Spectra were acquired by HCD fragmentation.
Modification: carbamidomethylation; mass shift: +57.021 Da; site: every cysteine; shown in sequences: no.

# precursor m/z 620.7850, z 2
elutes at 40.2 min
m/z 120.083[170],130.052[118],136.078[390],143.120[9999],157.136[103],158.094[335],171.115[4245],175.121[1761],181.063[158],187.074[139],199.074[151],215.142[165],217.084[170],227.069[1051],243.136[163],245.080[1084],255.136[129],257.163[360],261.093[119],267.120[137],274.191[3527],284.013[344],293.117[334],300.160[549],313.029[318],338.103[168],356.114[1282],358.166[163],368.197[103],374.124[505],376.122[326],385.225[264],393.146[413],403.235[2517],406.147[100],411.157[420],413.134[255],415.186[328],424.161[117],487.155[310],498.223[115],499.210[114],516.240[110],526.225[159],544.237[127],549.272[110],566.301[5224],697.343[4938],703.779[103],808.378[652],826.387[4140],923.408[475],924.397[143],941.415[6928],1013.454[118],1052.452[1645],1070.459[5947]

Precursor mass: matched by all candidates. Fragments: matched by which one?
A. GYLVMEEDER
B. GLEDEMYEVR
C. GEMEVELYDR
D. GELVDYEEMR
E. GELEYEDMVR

B, namely GLEDEMYEVR. b and y ions matched to peaks: 1 for A, 11 for B, 3 for C, 4 for D and 5 for E.

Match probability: 0.99
Assignments:
- 136.078: immonium Y
- 143.120: a2
- 158.094: y1-NH3
- 171.115: b2
- 175.121: y1
- 215.142: internal-LE-CO
- 217.084: internal-ED-CO
- 227.069: internal-ED-H2O
- 243.136: internal-LE
- 245.080: internal-ED
- 257.163: y2-NH3
- 261.093: internal-EM
- 274.191: y2
- 293.117: internal-YE
- 300.160: b3
- 356.114: internal-EDE-H2O
- 358.166: internal-LED
- 374.124: internal-EDE
- 376.122: internal-DEM
- 385.225: y3-H2O
- 403.235: y3
- 406.147: internal-EMY-H2O
- 415.186: b4
- 424.161: internal-EMY
- 516.240: a5
- 526.225: b5-H2O
- 544.237: b5
- 549.272: y4-NH3
- 566.301: y4
- 697.343: y5
- 808.378: y6-H2O
- 826.387: y6
- 923.408: y7-H2O
- 924.397: y7-NH3
- 941.415: y7
- 1052.452: y8-H2O
- 1070.459: y8